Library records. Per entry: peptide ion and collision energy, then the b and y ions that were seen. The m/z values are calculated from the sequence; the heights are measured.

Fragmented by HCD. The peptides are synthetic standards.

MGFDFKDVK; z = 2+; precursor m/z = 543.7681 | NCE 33
147.113 : 43.0 (y1+)
189.069 : 24.0 (b2+)
246.181 : 100.0 (y2+)
318.689 : 2.0 (y5++)
336.138 : 6.0 (b3+)
361.208 : 10.0 (y3+)
376.203 : 2.0 (y6++)
449.737 : 13.0 (y7++)
451.165 : 13.0 (b4+)
478.248 : 27.0 (y8++)
489.303 : 10.0 (y4+)
598.233 : 5.0 (b5+)
636.372 : 25.0 (y5+)
726.328 : 4.0 (b6+)
751.398 : 35.0 (y6+)
841.355 : 45.0 (b7+)
898.467 : 20.0 (y7+)
940.423 : 7.0 (b8+)
955.488 : 60.0 (y8+)

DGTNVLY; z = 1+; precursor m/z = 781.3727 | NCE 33
173.056 : 9.0 (b2+)
182.081 : 3.0 (y1+)
274.103 : 21.0 (b3+)
295.165 : 8.0 (y2+)
388.146 : 69.0 (b4+)
487.215 : 100.0 (b5+)
600.299 : 14.0 (b6+)

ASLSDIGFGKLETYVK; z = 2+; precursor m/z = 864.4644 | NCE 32
147.113 : 36.0 (y1+)
159.076 : 10.0 (b2+)
246.181 : 23.0 (y2+)
272.160 : 8.0 (b3+)
359.193 : 8.0 (b4+)
409.245 : 7.0 (y3+)
474.219 : 31.0 (b5+)
510.292 : 19.0 (y4+)
571.316 : 14.0 (y10++)
587.304 : 4.0 (b6+)
627.858 : 20.0 (y11++)
639.335 : 13.0 (y5+)
644.325 : 4.0 (b7+)
685.372 : 8.0 (y12++)
728.888 : 26.0 (y13++)
752.419 : 15.0 (y6+)
785.430 : 18.0 (y14++)
828.946 : 10.0 (y15++)
848.415 : 2.0 (b9+)
880.514 : 8.0 (y7+)
937.535 : 35.0 (y8+)
1084.604 : 21.0 (y9+)
1089.594 : 13.0 (b11+)
1141.625 : 100.0 (y10+)
1218.636 : 9.0 (b12+)
1254.709 : 26.0 (y11+)
1319.684 : 8.0 (b13+)
1369.736 : 19.0 (y12+)
1456.768 : 23.0 (y13+)
1482.747 : 4.0 (b14+)

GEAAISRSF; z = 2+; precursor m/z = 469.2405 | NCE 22
166.086 : 9.0 (y1+)
187.071 : 65.0 (b2+)
253.118 : 8.0 (y2+)
258.108 : 56.0 (b3+)
305.171 : 8.0 (y5++)
329.146 : 46.0 (b4+)
340.690 : 2.0 (y6++)
376.208 : 21.0 (y7++)
409.219 : 11.0 (y3+)
442.230 : 17.0 (b5+)
496.251 : 95.0 (y4+)
529.262 : 3.0 (b6+)
609.336 : 100.0 (y5+)
680.373 : 70.0 (y6+)
685.363 : 9.0 (b7+)
751.410 : 85.0 (y7+)
772.395 : 7.0 (b8+)

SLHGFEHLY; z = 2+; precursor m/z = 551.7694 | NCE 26
182.081 : 7.0 (y1+)
201.123 : 5.0 (b2+)
295.165 : 17.0 (y2+)
338.182 : 22.0 (b3+)
395.204 : 3.0 (b4+)
404.690 : 57.0 (b7++)
432.224 : 5.0 (y3+)
451.711 : 100.0 (y7++)
461.233 : 56.0 (b8++)
508.253 : 5.0 (y8++)
542.272 : 3.0 (b5+)
561.267 : 2.0 (y4+)
671.315 : 8.0 (b6+)
708.335 : 3.0 (y5+)
765.357 : 31.0 (y6+)
808.374 : 31.0 (b7+)
902.416 : 15.0 (y7+)
921.458 : 2.0 (b8+)

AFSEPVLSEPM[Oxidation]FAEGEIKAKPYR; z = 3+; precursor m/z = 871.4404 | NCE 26
219.113 : 15.2 (b2+)
306.145 : 9.8 (b3+)
435.187 : 5.4 (b4+)
435.235 : 3.3 (y3+)
631.309 : 4.3 (b6+)
634.367 : 2.2 (y5+)
704.883 : 2.2 (y12++)
744.393 : 3.3 (b7+)
826.927 : 35.9 (y14++)
891.448 : 14.1 (y15++)
934.964 : 40.2 (y16++)
991.506 : 30.4 (y17++)
1041.040 : 10.9 (y18++)
1061.610 : 2.2 (y9+)
1089.567 : 100.0 (y19++)
1138.069 : 4.3 (b21++)
1154.088 : 3.3 (y20++)
1197.604 : 8.7 (y21++)
1652.846 : 3.3 (y14+)

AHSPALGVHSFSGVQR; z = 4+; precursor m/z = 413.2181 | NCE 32
175.119 : 32.0 (y1+)
209.103 : 82.0 (b2+)
296.135 : 55.0 (b3+)
303.178 : 100.0 (y2+)
393.188 : 11.0 (b4+)
402.246 : 16.0 (y3+)
435.733 : 9.0 (b9++)
459.233 : 36.0 (y8++)
464.225 : 64.0 (b5+)
479.249 : 9.0 (b10++)
508.767 : 3.0 (y9++)
537.278 : 23.0 (y10++)
546.299 : 28.0 (y5+)
593.820 : 10.0 (y11++)
624.810 : 3.0 (b13++)
693.368 : 30.0 (y6+)
733.399 : 7.0 (b8+)
780.400 : 80.0 (y7+)
917.459 : 12.0 (y8+)

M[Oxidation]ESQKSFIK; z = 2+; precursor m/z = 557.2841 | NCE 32
147.113 : 100.0 (y1+)
260.197 : 33.3 (y2+)
277.085 : 24.2 (b2+)
364.117 : 9.1 (b3+)
407.265 : 15.1 (y3+)
419.245 : 15.1 (y7++)
492.176 : 6.1 (b4+)
494.297 : 24.2 (y4+)
622.392 : 18.2 (y5+)
707.303 : 12.1 (b6+)
750.451 : 12.1 (y6+)
837.483 : 54.5 (y7+)
854.371 : 27.3 (b7+)
966.525 : 15.1 (y8+)
967.455 : 21.2 (b8+)